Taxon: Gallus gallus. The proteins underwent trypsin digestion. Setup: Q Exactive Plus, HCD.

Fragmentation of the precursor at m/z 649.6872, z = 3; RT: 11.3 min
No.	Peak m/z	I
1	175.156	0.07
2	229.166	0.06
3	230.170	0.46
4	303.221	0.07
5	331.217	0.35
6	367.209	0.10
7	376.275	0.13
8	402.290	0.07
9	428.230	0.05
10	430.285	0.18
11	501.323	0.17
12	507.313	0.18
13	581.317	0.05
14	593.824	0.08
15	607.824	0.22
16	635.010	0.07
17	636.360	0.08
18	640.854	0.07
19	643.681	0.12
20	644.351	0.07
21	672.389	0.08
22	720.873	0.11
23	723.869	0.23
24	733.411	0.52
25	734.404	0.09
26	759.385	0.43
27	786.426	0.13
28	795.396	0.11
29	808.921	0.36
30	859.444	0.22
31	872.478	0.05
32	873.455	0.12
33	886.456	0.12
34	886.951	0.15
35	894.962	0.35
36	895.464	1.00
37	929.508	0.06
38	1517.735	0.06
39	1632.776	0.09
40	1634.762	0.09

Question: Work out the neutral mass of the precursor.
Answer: The expression (m/z − 1.00728) × 3 evaluates to 1946.040 Da.

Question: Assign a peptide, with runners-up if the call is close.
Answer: (tmt)-TVAGGGNSQGRPEMK(tmt) - 0.99

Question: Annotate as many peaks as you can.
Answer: 230.170 is intact tag; 303.221 is a1; 331.217 is b1; 367.209 is y4++; 376.275 is y1; 402.290 is a2; 430.285 is b2; 501.323 is b3; 507.313 is y2; 581.317 is y8++; 607.824 is b11++; 636.360 is y3; 643.681 is prec-H2O+++; 672.389 is b6; 720.873 is b13++; 723.869 is y12++; 733.411 is y4; 759.385 is y13++; 786.426 is b7; 808.921 is y14++; 872.478 is y5-NH3; 873.455 is b8; 929.508 is y6-NH3

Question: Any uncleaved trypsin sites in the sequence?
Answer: Zero.

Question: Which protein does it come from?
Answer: RNA-binding protein 33 (RBM33, A0A8V1A2D8), residues 770 to 784.